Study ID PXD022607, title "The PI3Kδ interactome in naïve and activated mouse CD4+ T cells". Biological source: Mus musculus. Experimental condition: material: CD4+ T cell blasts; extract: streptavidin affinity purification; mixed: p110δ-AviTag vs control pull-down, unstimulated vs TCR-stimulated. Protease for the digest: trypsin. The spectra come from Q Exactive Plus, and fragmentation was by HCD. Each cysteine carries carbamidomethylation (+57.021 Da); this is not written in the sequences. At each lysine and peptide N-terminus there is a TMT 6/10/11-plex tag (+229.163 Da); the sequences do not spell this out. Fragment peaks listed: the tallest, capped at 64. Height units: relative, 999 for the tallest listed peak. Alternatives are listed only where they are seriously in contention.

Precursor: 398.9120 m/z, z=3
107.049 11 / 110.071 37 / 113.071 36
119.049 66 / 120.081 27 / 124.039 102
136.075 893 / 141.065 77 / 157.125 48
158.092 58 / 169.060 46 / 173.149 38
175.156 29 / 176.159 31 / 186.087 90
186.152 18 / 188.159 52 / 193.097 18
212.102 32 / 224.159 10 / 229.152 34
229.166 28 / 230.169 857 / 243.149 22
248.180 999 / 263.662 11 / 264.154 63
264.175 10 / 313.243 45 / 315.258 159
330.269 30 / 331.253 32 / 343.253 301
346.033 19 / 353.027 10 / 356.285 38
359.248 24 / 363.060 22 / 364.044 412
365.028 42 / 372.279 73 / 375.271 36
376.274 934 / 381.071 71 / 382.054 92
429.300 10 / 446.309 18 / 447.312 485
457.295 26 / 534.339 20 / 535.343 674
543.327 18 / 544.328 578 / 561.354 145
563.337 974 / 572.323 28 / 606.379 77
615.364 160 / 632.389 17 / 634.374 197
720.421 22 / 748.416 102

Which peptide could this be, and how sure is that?
LGYANAK - 0.95

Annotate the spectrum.
y1 +K = 376.274, y2 +A = 447.312, y2(2+) = 224.159, y3 +N = 561.354, y4 +A = 632.389, b1 +L = 343.253, b3 +GY = 563.337, b4 +A = 634.374, b5 +N = 748.416, y1-NH3 = 359.248, y2-H2O = 429.300, y3-NH3 = 544.328, y4-NH3 = 615.364, a1 = 315.258, a2 = 372.279, a3 = 535.343, a4 = 606.379, a5 = 720.421, int AN-CO = 158.092, int AN = 186.087, Imm-Y = 136.075, tag ion = 230.169